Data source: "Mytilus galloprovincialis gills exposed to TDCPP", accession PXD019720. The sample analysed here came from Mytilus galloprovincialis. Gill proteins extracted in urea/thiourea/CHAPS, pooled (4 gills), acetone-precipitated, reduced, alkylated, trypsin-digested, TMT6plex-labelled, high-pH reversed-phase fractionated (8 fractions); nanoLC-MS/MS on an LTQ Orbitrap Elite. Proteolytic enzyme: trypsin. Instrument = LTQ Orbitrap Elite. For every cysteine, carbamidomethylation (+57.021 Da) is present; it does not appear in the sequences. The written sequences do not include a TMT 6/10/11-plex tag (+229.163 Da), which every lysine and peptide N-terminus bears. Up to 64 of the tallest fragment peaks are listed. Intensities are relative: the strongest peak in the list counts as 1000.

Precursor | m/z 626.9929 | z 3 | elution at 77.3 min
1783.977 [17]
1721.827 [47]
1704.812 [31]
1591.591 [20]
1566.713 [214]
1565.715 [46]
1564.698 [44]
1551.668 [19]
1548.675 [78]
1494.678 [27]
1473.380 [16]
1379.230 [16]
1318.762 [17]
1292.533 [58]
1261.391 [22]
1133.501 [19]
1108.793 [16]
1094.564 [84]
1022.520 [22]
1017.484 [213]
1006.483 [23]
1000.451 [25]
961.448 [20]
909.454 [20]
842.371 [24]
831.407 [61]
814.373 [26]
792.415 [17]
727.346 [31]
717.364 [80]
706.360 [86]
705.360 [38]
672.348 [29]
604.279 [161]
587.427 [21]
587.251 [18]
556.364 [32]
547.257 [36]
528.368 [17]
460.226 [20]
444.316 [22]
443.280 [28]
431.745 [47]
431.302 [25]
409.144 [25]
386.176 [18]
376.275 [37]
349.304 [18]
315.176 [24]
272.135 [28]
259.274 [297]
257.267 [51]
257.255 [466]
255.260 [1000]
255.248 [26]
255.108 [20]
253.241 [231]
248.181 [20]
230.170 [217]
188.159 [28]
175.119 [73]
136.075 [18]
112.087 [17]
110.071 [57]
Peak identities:
R-NH3 immonium: 112.09
y1: 175.12
whole tag: 230.17
y2-NH3: 272.14
y3-NH3: 386.18
b3++: 431.75
y4: 460.23
y5: 547.26
y6-NH3: 587.25
b1: 587.43
y6: 604.28
y7: 717.36
y8-NH3: 814.37
y8: 831.41
y9-NH3: 1000.45
y9: 1017.48
y11: 1292.53
Sequence: KCDWNLGSGNNR
How sure: secure, 99%
Formula: C73[13C]8H129N23[15N]2O24S
Explained intensity: 24%
Backbone bonds with an ion: 8 of 11
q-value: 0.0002
Observed mass: 1877.957 Da
Stretches of unproven order: C2-D3, G9-N11